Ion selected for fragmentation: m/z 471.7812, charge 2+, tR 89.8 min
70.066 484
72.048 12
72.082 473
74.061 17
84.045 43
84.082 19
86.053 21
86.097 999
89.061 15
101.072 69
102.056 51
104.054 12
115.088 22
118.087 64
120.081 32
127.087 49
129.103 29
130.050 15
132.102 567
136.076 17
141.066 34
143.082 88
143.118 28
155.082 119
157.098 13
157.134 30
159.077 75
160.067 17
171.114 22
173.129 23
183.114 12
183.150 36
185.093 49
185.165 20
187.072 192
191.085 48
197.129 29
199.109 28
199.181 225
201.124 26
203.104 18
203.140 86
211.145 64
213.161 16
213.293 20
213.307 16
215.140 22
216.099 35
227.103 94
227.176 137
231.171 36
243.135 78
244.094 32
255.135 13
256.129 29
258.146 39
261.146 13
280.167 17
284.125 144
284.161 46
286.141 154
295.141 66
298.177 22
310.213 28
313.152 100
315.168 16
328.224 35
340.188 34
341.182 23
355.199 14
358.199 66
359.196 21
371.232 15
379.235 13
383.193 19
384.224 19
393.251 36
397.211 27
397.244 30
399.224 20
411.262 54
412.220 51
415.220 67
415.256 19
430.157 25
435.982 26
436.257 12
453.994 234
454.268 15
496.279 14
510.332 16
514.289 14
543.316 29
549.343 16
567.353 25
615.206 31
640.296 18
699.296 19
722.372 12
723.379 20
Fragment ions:
m/z 132.102: y1 +L
m/z 261.146: y2 +E
m/z 358.199: y3 +P
m/z 415.220: y4 +G
m/z 514.289: y5 +V
m/z 227.176: b2 +II
m/z 328.224: b3 +T
m/z 243.135: y2-H2O
m/z 340.188: y3-H2O
m/z 397.211: y4-H2O
m/z 496.279: y5-H2O
m/z 310.213: b3-H2O
m/z 411.262: b4-H2O
m/z 510.332: b5-H2O
m/z 567.353: b6-H2O
m/z 199.181: a2
m/z 127.087: GP-CO internal
m/z 129.103: VG-CO internal
m/z 155.082: GP internal
m/z 157.098: VG internal
m/z 173.129: TV-CO internal
m/z 183.114: TV-H2O internal
m/z 185.093: TT-H2O internal
m/z 197.129: IT-H2O internal
m/z 199.109: PE-CO internal
m/z 201.124: TV internal
m/z 203.104: TT internal
m/z 215.140: IT internal
m/z 227.103: PE internal
m/z 258.146: TVG internal
m/z 284.125: GPE internal
m/z 355.199: TVGP internal
m/z 359.196: TTVG internal
m/z 383.193: VGPE internal
m/z 415.256: ITTV internal
m/z 70.066: immonium P
m/z 72.082: immonium V
m/z 74.061: immonium T
m/z 84.045: immonium E-H2O
m/z 86.097: immonium L/I
m/z 102.056: immonium E
Sequence: IITTVGPEL (high)
Modifications: none
Chemical formula: C43H75N9O14
Monoisotopic mass: 941.5433 Da
Error: +4.8 ppm
Explained intensity: 65%
Bond coverage: 7 of 8
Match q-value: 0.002
Species: Homo sapiens
Neutral mass: 941.548 Da
Order not shown by the fragments: none

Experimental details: Origin (species): Homo sapiens. The sample: strain: HAP1; material: cultured cells; extract: HLA class I immunopeptides (W6/32 immunoprecipitation). Enzyme: none (no digestion step). How were the spectra acquired? On Q Exactive HF, using HCD.